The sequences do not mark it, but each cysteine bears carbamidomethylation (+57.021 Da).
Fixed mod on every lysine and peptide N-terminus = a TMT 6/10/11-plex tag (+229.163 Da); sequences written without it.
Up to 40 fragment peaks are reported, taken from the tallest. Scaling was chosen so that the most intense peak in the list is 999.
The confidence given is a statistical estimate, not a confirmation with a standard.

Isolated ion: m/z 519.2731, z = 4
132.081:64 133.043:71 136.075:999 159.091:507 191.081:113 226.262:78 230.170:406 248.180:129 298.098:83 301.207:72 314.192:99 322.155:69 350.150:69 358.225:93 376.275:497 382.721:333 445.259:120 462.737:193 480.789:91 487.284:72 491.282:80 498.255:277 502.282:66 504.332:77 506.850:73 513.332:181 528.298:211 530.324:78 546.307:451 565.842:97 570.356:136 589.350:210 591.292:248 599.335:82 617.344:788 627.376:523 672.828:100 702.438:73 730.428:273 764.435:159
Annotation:
376.275 → y1 +K
513.332 → y2 +H
570.356 → y3 +G
627.376 → y4 +G
314.192 → y4^2+
764.435 → y5 +H
382.721 → y5^2+
462.737 → y6^2+ +C
498.255 → y7^2+ +A
591.292 → y8^2+ +W
672.828 → y9^2+ +Y
301.207 → b1 +A
358.225 → b2 +G
445.259 → b3 +S
546.307 → b4 +T
617.344 → b5 +A
730.428 → b6 +L
528.298 → b4-H2O
599.335 → b5-H2O
589.350 → a5
702.438 → a6
298.098 → internal-CH
322.155 → internal-YW-CO
350.150 → internal-YW
133.043 → imm C(cam)
136.075 → imm Y
159.091 → imm W
230.170 → cleaved tag
Rank 1: AGSTALYWACHGGHK (confidence 0.99)
Chemical formula: C87[13C]8H142N24[15N]2O24S; Calculated mass: 2073.0620 Da; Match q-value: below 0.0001; From protein: Osteoclast-stimulating factor 1 (OSTF1, Q92882); Protein's organism: Homo sapiens; Observed mass: 2073.063 Da

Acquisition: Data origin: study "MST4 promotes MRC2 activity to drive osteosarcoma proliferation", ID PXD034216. Organism(s): Homo sapiens. Sample conditions: strain: SaOS-2; material: osteosarcoma cells; tmt mix: MST4 overexpression and empty vector control, three replicates each. Proteins were digested with trypsin. Mass spectrometer: Orbitrap Fusion. Fragmentation method: HCD.